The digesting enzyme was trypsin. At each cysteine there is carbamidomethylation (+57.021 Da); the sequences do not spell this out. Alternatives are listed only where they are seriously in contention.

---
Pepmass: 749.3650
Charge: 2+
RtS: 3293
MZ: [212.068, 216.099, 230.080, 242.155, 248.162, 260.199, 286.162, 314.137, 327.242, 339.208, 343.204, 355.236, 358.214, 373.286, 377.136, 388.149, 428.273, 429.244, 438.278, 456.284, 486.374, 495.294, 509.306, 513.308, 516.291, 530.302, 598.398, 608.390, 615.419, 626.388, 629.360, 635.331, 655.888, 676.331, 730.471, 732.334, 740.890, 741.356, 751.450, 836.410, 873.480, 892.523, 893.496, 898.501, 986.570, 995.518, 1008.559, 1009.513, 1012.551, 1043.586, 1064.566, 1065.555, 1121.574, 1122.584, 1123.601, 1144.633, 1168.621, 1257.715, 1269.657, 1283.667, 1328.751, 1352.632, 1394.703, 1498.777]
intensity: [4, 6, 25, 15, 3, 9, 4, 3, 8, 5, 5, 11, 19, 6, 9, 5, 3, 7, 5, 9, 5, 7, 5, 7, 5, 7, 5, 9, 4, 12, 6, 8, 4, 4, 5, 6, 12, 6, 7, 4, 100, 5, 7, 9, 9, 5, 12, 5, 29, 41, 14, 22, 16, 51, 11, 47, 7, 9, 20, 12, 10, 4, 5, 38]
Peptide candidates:
* DNFGGDYNELLLK (prob. 90%)
Explained intensity: 13%
Cleavages seen: 8 of 12
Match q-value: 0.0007
Observed mass: 1496.715 Da
Order not shown by the fragments: D1-N2, G5-D6, Y7-N8, L12-K13
Identified fragments:
  212.068 b2-H2O
  230.080 b2
  260.199 y2
  373.286 y3
  377.136 b3
  486.374 y4
  598.398 y5-NH3
  615.419 y5
  892.523 y7
  1064.566 y9
  1121.574 y10